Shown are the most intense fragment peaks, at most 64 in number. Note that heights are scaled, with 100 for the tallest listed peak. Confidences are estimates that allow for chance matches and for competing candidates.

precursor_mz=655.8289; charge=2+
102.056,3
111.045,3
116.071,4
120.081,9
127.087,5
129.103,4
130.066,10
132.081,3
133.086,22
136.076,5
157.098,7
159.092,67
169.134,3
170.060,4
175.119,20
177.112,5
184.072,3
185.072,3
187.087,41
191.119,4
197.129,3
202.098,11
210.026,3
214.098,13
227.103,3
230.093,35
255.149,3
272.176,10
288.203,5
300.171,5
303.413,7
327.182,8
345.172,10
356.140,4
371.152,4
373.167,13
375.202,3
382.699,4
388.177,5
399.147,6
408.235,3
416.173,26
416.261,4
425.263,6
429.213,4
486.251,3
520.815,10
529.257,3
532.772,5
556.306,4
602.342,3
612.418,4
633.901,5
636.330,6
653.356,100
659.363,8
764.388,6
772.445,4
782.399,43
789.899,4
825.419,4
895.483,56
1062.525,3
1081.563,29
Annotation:
175.119  y1 +R
288.203  y2 +L
425.263  y3 +H
556.306  y4 +M
653.356  y5 +P
327.182  y5^2
782.399  y6 +E
895.483  y7 +L
1081.563  y8 +W
230.093  b1 +(carb)-W
416.173  b2 +W
529.257  b3 +L
408.235  y3-NH3
636.330  y5-NH3
764.388  y6-H2O
382.699  y6-H2O^2
532.772  y8-NH3^2
202.098  a1
388.177  a2
227.103  EP internal
272.176  WL-CO internal
300.171  WL internal
429.213  WLE internal
102.056  immonium E
159.092  immonium W
Peptide matches:
* (carb)-WWLEPMHLR - 0.90
PTMs: carbamylation on the N-terminus
Chemical formula: C62H87N17O13S
Calculated mass: 1309.6390 Da
Error: +3.2 ppm
Intensity explained: 65%
Bonds covered: 8 of 8
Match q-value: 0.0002
Protein match: Phosphohistidine phosphatase SixA (NITINOP_2310, A0A0S4KZY8)
Residues: 154-162
Neutral mass: 1309.643 Da

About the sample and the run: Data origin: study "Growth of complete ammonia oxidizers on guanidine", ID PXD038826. The sample under study is from Candidatus Nitrospira inopinata. Proteins were digested with trypsin. MS/MS on Q Exactive HF, fragmentation by HCD.